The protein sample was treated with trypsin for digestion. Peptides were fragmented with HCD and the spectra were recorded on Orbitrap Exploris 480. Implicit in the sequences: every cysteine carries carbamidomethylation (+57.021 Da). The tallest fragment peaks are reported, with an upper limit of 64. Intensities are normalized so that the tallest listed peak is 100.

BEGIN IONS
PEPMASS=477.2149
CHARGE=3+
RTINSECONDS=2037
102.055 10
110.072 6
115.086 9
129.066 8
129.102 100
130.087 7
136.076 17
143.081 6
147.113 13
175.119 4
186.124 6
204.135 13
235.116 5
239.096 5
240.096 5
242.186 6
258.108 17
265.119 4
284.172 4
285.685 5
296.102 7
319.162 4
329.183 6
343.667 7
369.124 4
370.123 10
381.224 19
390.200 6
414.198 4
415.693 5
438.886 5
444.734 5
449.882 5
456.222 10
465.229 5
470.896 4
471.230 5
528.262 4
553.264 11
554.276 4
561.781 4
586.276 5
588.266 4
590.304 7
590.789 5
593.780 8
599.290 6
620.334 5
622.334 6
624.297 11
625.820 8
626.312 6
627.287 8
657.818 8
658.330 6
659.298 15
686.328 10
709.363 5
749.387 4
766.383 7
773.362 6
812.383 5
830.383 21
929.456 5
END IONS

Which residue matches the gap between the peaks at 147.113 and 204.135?
They sit 57.022 apart, and that matches glycine (G) (residue mass 57.021).

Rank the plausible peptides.
#1 GKSEADAM(ox)AYADGK, probability 0.99

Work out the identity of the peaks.
102.055 → immonium E
129.102 → y1-H2O
130.087 → y1-NH3
136.076 → immonium Y
147.113 → y1
186.124 → b2
204.135 → y2
319.162 → y3
390.200 → y4
553.264 → y5
588.266 → b6
624.297 → y6
659.298 → b7
Likely co-fragmented peptide: IKAGEVGSSAM(ox)PHK (3+, m/z 476.58): b2 242.186, y2 284.172, y3 381.224, y4 528.262, y6 686.328, y7 773.362, y8 830.383, y9 929.456